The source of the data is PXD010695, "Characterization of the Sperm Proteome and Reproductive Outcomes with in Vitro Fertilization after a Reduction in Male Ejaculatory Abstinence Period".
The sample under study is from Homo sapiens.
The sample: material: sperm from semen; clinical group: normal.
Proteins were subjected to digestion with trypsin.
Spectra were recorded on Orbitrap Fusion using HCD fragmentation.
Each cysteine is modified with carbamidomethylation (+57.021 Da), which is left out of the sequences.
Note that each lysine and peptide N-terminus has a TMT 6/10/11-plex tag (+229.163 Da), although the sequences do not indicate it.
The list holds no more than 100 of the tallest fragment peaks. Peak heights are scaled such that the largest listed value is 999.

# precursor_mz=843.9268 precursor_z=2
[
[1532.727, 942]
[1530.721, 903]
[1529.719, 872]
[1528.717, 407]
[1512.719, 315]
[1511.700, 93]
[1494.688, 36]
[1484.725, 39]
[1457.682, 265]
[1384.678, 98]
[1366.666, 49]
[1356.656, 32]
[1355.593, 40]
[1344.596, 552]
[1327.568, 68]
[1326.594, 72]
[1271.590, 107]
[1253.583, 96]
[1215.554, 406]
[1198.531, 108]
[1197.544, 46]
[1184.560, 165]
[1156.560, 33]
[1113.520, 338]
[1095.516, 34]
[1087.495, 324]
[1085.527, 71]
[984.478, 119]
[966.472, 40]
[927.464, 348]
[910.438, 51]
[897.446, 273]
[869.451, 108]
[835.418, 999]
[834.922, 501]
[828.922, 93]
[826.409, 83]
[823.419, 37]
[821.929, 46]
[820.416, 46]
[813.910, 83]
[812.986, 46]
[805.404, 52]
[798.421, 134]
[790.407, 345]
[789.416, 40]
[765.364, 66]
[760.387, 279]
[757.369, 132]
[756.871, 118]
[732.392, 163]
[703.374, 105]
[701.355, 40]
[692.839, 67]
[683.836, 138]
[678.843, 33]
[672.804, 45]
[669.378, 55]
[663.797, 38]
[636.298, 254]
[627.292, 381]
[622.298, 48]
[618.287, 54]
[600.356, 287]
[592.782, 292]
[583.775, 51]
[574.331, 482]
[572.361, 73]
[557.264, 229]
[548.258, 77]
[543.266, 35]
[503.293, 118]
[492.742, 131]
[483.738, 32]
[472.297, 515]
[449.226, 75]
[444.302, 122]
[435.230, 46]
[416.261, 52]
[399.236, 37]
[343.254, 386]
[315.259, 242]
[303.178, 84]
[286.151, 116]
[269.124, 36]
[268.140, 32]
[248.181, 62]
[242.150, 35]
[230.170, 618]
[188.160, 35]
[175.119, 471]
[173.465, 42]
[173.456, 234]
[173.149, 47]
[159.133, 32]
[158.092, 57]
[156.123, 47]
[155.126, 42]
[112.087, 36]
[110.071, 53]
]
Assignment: LEQCHSEASLQR
Estimated confidence: secure
Runners-up: -
Modifications: only the fixed ones; Precursor error: +1.9 ppm; Share of listed intensity explained: 69%; Neutral mass: 1685.839 Da
Fragment matches:
* 110.071 = imm. H
* 112.087 = imm. R-NH3
* 158.092 = y1-NH3
* 175.119 = y1
* 230.170 = cleaved tag
* 242.150 = int LQ
* 286.151 = y2-NH3
* 303.178 = y2
* 315.259 = a1
* 343.254 = b1
* 399.236 = y3-NH3
* 416.261 = y3
* 444.302 = a2
* 472.297 = b2
* 483.738 = b6-H2O(2+)
* 492.742 = b6(2+)
* 503.293 = y4
* 548.258 = b7-H2O(2+)
* 557.264 = b7(2+)
* 572.361 = a3
* 574.331 = y5
* 583.775 = b8-H2O(2+)
* 592.782 = b8(2+)
* 600.356 = b3
* 627.292 = b9-H2O(2+)
* 636.298 = b9(2+)
* 663.797 = y11-H2O(2+)
* 672.804 = y11(2+)
* 683.836 = b10-H2O(2+)
* 692.839 = b10(2+)
* 703.374 = y6
* 732.392 = a4
* 756.871 = b11(2+)
* 757.369 = b11(2+) iso1
* 760.387 = b4
* 790.407 = y7
* 834.922 = precursor-H2O(2+)
* 835.418 = precursor-NH3(2+)
* 869.451 = a5
* 897.446 = b5
* 910.438 = y8-NH3
* 927.464 = y8
* 966.472 = b6-H2O
* 984.478 = b6
* 1085.527 = a7
* 1087.495 = y9
* 1095.516 = b7-H2O
* 1113.520 = b7
* 1156.560 = a8
* 1184.560 = b8
* 1197.544 = y10-H2O
* 1198.531 = y10-NH3
* 1215.554 = y10
* 1253.583 = b9-H2O
* 1271.590 = b9
* 1326.594 = y11-H2O
* 1327.568 = y11-NH3
* 1344.596 = y11
* 1366.666 = b10-H2O
* 1384.678 = b10
* 1512.719 = b11